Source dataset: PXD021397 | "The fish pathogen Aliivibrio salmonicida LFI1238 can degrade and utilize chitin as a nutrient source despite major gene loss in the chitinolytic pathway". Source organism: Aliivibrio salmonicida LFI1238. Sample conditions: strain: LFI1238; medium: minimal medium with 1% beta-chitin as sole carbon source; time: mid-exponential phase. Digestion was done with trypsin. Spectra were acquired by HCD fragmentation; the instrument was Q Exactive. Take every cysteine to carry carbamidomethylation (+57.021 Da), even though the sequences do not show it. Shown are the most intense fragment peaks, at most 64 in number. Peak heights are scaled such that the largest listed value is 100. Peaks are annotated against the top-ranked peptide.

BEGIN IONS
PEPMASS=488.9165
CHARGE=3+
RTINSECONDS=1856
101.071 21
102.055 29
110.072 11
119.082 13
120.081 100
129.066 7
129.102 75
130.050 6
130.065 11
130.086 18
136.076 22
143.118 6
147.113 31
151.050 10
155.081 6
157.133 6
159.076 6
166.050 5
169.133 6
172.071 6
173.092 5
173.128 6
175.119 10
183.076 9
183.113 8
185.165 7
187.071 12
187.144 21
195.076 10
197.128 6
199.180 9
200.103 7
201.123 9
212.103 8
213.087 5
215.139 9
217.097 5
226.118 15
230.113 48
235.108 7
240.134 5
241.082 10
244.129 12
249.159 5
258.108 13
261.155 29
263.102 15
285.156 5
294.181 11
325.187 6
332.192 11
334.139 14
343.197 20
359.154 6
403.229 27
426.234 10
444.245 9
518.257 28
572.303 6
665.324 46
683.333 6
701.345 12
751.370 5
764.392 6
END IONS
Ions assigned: [(147.113, "y1 +K"), (261.155, "y2 +N"), (332.192, "y3 +A"), (403.229, "y4 +A"), (518.257, "y5 +D"), (665.324, "y6 +F"), (764.392, "y7 +V"), (230.113, "b2 +TQ"), (343.197, "b3 +L"), (444.245, "b4 +T"), (572.303, "b5 +Q"), (701.345, "b6 +E"), (129.102, "y1-18"), (130.086, "y1-17"), (244.129, "y2-17"), (212.103, "b2-18"), (213.087, "b2-17"), (325.187, "b3-18"), (426.234, "b4-18"), (683.333, "b6-18"), (159.076, "internal DA-28"), (187.071, "internal DA"), (187.144, "internal LT-28"), (197.128, "internal LT-18"), (215.139, "internal LT"), (235.108, "internal FD-28"), (258.108, "internal QE"), (263.102, "internal FD"), (334.139, "internal FDA"), (359.154, "internal TQE"), (101.071, "imm Q"), (102.055, "imm E"), (120.081, "imm F")]
Assignment: TQLTQEVFDAANK, probability 99%
Modifications: none
Chemical formula: C63H101N17O23
Monoisotopic mass: 1463.7256 Da
Intensity explained: 72%
Backbone bonds with an ion: 11 of 12
Protein match: D-3-phosphoglycerate dehydrogenase (serA, B6EKP8)
Residues: 63-75
Observed mass: 1463.728 Da